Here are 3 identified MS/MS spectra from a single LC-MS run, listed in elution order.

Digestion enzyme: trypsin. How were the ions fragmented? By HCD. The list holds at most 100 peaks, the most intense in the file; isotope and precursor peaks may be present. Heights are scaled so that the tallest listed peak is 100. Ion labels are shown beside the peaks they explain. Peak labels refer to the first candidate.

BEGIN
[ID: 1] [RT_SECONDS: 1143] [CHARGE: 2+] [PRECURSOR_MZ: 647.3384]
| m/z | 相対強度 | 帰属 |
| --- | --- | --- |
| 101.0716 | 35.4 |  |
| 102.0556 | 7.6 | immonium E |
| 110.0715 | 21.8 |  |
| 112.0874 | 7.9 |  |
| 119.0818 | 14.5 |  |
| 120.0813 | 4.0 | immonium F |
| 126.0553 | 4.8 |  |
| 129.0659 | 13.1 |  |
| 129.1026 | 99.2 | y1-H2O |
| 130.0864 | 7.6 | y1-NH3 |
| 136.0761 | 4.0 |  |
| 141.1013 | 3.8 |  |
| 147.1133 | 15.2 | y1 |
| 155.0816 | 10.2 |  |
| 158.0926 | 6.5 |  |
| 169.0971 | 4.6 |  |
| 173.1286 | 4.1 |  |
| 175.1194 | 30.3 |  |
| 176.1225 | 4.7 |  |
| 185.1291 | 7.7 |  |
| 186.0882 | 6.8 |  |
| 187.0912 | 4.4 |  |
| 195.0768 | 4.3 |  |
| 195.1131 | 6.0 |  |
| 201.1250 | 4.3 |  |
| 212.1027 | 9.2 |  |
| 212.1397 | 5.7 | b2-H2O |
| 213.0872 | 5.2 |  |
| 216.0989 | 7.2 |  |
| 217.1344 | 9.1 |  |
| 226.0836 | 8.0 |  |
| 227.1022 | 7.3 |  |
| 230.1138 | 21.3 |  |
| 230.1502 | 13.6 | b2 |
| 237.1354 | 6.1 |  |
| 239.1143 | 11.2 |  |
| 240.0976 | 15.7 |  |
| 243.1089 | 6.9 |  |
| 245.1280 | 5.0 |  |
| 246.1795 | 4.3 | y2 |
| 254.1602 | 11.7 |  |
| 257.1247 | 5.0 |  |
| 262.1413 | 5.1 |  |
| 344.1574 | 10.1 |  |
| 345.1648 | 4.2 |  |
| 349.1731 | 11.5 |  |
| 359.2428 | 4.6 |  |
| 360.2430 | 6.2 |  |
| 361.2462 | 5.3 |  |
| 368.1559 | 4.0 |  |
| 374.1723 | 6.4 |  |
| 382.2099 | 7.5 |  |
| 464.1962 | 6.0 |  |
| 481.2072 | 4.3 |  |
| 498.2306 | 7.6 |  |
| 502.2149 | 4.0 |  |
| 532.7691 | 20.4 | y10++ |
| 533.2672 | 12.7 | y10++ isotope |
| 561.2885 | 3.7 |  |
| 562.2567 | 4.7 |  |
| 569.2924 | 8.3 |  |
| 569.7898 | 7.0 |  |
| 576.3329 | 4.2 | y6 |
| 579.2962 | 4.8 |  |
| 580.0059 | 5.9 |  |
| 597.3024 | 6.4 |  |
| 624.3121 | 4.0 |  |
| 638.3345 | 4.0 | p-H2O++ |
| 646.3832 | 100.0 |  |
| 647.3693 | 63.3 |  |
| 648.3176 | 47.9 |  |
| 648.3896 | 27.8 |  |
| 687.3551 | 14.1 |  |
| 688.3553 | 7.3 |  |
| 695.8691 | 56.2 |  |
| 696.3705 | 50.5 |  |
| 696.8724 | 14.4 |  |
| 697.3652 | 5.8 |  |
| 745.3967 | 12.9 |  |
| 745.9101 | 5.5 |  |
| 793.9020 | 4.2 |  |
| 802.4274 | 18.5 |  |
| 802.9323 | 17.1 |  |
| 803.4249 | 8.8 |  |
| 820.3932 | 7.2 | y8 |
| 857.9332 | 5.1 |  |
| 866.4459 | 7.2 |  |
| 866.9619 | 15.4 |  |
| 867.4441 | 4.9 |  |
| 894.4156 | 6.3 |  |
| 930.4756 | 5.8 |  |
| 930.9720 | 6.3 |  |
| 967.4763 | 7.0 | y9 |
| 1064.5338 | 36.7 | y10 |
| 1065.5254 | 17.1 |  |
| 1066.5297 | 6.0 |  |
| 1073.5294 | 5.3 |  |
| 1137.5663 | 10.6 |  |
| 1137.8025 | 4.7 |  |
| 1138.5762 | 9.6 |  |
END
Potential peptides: {"TKPFEDAATSVK": 0.90}

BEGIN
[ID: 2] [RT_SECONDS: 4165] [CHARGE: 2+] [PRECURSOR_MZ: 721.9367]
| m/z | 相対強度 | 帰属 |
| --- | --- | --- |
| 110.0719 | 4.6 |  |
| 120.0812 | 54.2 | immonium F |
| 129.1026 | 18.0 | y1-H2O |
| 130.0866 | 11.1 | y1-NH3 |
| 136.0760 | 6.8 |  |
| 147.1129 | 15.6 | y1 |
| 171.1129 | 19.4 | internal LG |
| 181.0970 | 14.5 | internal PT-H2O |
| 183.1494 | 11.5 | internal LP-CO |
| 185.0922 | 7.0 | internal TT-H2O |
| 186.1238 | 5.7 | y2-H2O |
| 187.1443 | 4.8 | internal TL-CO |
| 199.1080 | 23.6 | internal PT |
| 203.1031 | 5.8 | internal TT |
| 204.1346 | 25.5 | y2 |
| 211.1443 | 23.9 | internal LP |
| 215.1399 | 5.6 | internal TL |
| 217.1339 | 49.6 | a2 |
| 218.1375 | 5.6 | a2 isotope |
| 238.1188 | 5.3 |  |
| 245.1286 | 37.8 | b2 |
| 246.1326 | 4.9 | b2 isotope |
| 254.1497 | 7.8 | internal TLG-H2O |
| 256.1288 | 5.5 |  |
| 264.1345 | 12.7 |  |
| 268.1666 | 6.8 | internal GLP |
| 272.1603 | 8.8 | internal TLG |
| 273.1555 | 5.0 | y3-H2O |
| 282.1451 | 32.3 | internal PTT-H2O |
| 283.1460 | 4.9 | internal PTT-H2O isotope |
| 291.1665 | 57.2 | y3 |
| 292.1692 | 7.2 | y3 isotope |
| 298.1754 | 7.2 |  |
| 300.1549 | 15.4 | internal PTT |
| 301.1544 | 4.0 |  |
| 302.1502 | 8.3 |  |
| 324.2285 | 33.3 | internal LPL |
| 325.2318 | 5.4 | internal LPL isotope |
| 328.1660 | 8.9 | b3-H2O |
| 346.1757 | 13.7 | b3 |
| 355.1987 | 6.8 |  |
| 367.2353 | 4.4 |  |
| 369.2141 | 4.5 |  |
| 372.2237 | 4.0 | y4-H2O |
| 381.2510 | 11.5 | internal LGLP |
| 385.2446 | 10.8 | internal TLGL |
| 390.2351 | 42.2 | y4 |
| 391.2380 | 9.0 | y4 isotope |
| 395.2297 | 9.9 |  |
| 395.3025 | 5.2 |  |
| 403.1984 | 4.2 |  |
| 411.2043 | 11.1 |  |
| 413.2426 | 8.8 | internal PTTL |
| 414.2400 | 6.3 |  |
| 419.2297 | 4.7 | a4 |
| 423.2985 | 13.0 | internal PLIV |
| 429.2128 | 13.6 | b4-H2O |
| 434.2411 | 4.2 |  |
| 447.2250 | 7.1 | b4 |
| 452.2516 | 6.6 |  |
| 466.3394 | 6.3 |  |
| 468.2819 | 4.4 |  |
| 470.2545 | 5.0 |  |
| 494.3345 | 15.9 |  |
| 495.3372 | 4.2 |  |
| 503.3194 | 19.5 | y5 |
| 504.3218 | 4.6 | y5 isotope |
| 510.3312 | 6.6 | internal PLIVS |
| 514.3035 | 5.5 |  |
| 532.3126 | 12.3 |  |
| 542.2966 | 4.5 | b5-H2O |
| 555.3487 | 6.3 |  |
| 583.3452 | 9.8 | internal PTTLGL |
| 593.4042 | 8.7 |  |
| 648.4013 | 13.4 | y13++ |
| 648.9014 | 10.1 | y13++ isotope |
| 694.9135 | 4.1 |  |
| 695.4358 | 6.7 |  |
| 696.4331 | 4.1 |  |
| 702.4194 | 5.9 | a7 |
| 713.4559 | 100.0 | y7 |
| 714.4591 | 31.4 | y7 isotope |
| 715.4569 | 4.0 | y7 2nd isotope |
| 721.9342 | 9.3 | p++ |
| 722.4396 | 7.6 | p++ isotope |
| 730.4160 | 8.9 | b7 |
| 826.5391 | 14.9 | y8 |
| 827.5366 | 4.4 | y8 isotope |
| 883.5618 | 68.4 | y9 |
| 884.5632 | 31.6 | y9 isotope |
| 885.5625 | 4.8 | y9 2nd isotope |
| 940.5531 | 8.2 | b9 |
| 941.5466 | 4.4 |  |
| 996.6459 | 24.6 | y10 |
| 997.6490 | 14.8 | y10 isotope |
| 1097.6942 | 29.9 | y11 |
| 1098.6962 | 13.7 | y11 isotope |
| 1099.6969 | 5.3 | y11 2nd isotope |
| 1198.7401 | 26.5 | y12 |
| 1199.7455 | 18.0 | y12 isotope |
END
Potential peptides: {"FPTTLGLPLIVSGK": 0.99}

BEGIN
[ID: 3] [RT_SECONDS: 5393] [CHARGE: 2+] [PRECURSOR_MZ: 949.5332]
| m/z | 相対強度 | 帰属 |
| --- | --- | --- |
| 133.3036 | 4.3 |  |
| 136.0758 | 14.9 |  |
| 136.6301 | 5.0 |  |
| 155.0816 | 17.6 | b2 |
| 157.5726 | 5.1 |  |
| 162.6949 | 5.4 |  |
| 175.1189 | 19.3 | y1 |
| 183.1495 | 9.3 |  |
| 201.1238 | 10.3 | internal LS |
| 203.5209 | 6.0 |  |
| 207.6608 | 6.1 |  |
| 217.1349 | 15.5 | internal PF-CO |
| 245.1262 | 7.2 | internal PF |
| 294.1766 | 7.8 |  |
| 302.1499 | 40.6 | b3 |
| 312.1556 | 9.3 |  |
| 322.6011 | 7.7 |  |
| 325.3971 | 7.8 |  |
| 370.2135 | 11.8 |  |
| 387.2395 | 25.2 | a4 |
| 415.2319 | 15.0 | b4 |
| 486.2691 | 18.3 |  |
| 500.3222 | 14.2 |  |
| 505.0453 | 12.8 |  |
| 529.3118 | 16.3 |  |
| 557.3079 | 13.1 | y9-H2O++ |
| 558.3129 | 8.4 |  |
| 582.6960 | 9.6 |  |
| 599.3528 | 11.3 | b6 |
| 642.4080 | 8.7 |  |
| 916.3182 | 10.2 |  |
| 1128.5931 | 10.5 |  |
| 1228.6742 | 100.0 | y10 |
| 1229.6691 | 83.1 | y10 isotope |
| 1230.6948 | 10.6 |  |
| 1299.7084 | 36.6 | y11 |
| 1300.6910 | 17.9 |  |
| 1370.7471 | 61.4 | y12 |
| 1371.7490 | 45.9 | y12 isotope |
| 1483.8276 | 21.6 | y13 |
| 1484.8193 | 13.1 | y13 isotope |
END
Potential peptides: {"GPFLIAAPLSTIINWER": 0.90}